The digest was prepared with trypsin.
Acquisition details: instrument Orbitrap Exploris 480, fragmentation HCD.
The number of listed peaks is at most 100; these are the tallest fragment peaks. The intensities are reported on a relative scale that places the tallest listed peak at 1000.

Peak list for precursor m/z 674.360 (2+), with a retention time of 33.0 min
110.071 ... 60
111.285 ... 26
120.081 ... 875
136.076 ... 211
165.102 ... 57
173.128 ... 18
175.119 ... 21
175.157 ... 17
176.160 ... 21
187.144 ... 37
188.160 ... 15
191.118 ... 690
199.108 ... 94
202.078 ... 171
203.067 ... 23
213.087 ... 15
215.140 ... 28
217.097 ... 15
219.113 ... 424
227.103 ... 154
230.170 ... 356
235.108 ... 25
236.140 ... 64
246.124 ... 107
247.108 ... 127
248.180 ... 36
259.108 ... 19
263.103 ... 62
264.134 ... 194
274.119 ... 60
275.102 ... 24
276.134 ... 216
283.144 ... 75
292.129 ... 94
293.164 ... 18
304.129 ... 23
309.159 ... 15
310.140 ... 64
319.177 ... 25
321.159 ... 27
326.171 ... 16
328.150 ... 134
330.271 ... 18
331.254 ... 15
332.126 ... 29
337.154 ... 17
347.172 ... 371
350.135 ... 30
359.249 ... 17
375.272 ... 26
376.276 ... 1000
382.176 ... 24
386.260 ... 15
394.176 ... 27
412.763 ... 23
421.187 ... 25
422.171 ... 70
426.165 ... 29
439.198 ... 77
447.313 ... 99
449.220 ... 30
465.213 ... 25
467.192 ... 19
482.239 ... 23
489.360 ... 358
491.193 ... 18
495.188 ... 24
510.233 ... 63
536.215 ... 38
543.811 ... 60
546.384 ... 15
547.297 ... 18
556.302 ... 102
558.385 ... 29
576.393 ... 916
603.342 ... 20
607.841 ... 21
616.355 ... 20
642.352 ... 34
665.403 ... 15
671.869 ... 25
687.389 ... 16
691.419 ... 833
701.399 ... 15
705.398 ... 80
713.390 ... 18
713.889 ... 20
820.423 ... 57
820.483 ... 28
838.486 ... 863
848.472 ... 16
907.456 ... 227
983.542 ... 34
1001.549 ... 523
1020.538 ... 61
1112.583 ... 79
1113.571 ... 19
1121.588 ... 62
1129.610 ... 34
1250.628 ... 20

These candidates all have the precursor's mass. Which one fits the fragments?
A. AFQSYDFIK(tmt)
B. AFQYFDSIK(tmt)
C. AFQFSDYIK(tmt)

Choice B (AFQYFDSIK(tmt)). Matched b and y ions: 6 for A, 10 for B and 6 for C.

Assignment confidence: 0.99
Interpreted peaks:
120.081  immonium F
136.076  immonium Y
191.118  a(2)
203.067  internal DS
219.113  b(2)
230.170  intact tag
235.108  internal FD-CO
263.103  internal FD
264.134  internal QY-CO
276.134  internal FQ
292.129  internal QY
319.177  a(3)
332.126  internal FDS-H2O
347.172  b(3)
350.135  internal FDS
359.249  y(1)-NH3
376.276  y(1)
426.165  internal YFD
439.198  internal FQY
482.239  a(4)
489.360  y(2)
510.233  b(4)
556.302  y(7)-H2O++
558.385  y(3)-H2O
576.393  y(3)
691.419  y(4)
820.483  y(5)-H2O
838.486  y(5)
983.542  y(6)-H2O
1001.549  y(6)
1112.583  y(7)-NH3
1129.610  y(7)